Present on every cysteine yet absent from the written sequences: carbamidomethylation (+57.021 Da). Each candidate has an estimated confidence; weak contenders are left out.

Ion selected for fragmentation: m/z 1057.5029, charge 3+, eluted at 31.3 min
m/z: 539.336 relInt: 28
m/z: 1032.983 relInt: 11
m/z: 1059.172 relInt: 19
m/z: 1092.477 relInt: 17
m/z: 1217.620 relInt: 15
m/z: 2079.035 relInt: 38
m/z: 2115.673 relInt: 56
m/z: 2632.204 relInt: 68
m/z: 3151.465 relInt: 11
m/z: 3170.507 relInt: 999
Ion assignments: y(5) = 539.336; y(18) = 2079.035; y(21)++ = 1217.620; b(10) = 1092.477; b(19)++ = 1032.983; b(23) = 2632.204; p = 3170.507
Top candidate: SGDACM[+15.9949]VILEPSKPM[+15.9949]TVESFQEYPPLGR
Confidence in the match: low, 60%
Also possible: another sequence or form - low, 40%

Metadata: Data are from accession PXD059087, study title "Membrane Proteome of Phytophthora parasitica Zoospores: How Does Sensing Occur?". Material from Phytophthora nicotianae was analysed. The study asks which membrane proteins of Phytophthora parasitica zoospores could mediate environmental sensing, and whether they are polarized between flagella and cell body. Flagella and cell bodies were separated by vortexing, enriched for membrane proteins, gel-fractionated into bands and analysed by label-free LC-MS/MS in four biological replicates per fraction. Experimental condition: material: zoospore flagella membrane fraction; time: zoospore stage; medium: V8 liquid medium, then 2% water agar for 7 days, zoospores released in water; extract: membrane-enriched (Mem-PER), SDS-PAGE gel band in-gel tryptic digest. Digestion: trypsin. The instrument used was timsTOF Pro.